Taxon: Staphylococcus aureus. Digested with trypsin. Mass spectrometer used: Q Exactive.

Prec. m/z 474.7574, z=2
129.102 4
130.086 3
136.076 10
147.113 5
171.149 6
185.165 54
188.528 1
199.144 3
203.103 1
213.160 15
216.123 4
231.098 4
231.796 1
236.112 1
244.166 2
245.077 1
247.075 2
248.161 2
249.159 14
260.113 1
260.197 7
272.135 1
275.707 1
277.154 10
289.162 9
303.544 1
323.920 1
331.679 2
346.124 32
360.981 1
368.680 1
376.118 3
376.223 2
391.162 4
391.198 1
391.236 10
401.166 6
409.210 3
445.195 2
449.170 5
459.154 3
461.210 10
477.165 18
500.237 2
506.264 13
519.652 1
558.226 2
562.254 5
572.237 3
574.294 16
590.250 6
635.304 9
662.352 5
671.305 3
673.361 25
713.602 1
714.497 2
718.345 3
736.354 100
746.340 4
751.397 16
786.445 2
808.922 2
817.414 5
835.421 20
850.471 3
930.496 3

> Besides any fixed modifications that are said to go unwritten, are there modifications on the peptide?
No modifications to list.

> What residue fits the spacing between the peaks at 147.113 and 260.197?
Taking the difference yields 113.084, in agreement with leucine or isoleucine (L/I), residue mass 113.084.

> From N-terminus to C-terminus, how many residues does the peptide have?
8 residues.

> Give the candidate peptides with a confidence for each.
LVTEDMIK, almost certain

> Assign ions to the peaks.
147.113 → y1
260.197 → y2
391.236 → y3
506.264 → y4
635.304 → y5
736.354 → y6
368.680 → y6^2+
835.421 → y7
213.160 → b2
129.102 → y1-H2O
130.086 → y1-NH3
718.345 → y6-H2O
817.414 → y7-H2O
409.210 → y7-H2O^2+
671.305 → b6-H2O
185.165 → a2
203.103 → int TE-CO
231.098 → int TE
245.077 → int ED
247.075 → int DM
346.124 → int TED
376.118 → int EDM
445.195 → int VTED
477.165 → int TEDM

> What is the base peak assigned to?
m/z 736.354 represents y6, namely the last 6 residues (TEDMIK), charge 1+.

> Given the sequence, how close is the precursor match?
Against the calculated m/z of 474.7572, the error is +0.5 ppm.

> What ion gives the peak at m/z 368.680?
Assignment for m/z 368.680: y6^2+, i.e. the last 6 residues (TEDMIK), charge 2+.

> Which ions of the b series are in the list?
b2.